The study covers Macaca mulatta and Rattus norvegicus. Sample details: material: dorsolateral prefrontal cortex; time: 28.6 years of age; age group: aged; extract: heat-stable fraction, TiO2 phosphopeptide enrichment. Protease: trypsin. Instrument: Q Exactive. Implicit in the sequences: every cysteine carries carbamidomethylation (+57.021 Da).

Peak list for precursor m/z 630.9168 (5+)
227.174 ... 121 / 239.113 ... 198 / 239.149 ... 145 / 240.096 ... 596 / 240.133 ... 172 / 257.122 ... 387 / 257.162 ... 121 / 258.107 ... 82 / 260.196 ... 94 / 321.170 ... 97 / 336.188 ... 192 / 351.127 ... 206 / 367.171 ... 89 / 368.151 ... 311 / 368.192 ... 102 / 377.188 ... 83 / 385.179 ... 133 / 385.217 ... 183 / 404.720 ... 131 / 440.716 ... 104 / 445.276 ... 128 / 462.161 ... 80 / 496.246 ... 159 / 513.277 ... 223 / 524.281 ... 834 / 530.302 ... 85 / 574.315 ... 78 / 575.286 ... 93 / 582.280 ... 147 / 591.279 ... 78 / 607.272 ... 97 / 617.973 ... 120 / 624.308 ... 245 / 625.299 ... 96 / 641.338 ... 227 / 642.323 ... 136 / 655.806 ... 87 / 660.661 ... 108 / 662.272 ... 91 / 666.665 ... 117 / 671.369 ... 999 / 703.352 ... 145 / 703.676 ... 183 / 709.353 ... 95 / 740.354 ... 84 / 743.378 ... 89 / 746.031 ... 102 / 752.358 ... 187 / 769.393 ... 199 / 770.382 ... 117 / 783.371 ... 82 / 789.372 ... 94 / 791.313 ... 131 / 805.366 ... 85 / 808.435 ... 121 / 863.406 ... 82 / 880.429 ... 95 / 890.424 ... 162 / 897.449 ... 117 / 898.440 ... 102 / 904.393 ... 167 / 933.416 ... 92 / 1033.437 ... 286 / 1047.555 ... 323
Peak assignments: y2 at 260.196, y4 at 445.276, y5 at 574.315, y6 at 671.369, y6(2+) at 336.188, y7 at 808.435, y7(2+) at 404.720, y10 at 1047.555, y10(2+) at 524.281, b2 at 257.162, b3 at 385.217, b4 at 513.277, b5 at 641.338, b5(2+) at 321.170, b6 at 769.393, b7 at 897.449, b2-18 at 239.149, b2-17 at 240.133, b3-17 at 368.192, b4-17 at 496.246, b5-17 at 624.308, b6-17 at 752.358, b7-17 at 880.429, b7-17(2+) at 440.716, int(QQ) at 257.122, int(QQQ) at 385.179
Candidate: KQQQQQQQQQQQQGHKDPAAHPEGQLK isolated at M+1 65%; else none of these 35%